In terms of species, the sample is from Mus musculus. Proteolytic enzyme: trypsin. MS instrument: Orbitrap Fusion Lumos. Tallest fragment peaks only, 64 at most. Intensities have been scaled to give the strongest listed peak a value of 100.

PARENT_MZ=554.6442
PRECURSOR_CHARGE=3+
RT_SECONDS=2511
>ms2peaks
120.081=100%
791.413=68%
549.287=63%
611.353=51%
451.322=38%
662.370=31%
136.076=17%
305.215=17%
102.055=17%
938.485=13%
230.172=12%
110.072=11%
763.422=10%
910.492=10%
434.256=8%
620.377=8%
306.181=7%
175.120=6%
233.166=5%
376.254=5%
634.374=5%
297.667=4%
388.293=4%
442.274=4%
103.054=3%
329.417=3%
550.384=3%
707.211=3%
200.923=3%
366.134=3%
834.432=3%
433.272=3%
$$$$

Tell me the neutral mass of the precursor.
Neutral mass: 1660.911 Da; formula: (m/z − 1.00728) × 3.

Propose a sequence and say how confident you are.
[TMTpro]-EDIEFIC[Carbamidomethyl]K[TMTpro] - very high, 99%

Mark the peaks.
451.32 → y1
611.35 → y2
306.18 → y2^2+
434.26 → b1
549.29 → b2
662.37 → b3
791.41 → b4
938.49 → b5
297.67 → y2-17^2+
634.37 → a3
763.42 → a4
910.49 → a5
102.06 → imm. E
120.08 → imm. F
305.22 → tag ion

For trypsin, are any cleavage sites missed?
None were missed.

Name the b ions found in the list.
b1, b2, b3, b4 and b5.